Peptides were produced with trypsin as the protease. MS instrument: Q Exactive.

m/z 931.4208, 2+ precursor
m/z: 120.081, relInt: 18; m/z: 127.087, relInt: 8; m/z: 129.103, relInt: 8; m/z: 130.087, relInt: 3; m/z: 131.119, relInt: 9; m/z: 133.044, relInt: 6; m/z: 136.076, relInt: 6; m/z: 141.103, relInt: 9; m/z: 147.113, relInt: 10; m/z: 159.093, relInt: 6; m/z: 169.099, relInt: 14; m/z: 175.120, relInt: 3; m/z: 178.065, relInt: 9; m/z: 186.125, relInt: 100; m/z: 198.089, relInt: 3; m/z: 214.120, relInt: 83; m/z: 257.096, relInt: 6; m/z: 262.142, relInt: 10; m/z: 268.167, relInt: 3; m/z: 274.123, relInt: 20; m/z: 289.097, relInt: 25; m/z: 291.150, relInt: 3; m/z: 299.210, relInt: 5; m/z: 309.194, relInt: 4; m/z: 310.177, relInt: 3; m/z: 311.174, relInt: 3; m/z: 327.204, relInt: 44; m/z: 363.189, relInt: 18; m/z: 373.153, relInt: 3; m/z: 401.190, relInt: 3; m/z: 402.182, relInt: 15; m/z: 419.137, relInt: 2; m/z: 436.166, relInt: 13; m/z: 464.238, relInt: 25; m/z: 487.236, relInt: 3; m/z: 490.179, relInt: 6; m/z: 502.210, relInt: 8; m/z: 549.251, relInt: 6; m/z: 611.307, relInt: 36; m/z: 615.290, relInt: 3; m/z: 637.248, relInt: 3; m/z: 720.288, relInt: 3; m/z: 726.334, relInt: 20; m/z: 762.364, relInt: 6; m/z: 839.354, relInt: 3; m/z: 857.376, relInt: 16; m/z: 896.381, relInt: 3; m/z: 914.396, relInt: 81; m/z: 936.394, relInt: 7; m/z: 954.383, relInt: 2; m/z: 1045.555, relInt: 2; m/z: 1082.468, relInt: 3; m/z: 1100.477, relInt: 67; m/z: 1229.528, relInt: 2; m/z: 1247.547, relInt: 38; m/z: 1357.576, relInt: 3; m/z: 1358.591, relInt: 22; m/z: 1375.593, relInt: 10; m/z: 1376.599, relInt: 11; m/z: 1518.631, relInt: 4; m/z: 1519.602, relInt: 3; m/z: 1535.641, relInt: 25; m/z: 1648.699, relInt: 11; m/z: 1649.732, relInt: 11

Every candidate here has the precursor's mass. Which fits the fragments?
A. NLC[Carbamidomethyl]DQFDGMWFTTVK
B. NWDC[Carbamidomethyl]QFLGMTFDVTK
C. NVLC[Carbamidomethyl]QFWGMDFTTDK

The answer is C. Matched b and y ions: 1 for A, 1 for B and 17 for C.

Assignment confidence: 0.99
Ion assignments: immonium F at 120.081, y1-H2O at 129.103, y1-NH3 at 130.087, immonium C(cam) at 133.044, y1 at 147.113, immonium W at 159.093, a2 at 186.125, b2 at 214.120, y2 at 262.142, int. LC[Carbamidomethyl] at 274.123, int. C[Carbamidomethyl]Q at 289.097, a3 at 299.210, b3-H2O at 309.194, b3-NH3 at 310.177, b3 at 327.204, y3 at 363.189, int. LC[Carbamidomethyl]Q at 402.182, int. C[Carbamidomethyl]QF at 436.166, y4 at 464.238, b4 at 487.236, int. WGMD at 490.179, int. LC[Carbamidomethyl]QF at 549.251, y5 at 611.307, b5 at 615.290, y6 at 726.334, b6 at 762.364, y7 at 857.376, y8-H2O at 896.381, y8 at 914.396, y9-H2O at 1082.468, y9 at 1100.477, y10-H2O at 1229.528, y10 at 1247.547, y11-NH3 at 1358.591, y11 at 1375.593, y11 isotope at 1376.599, y12 at 1535.641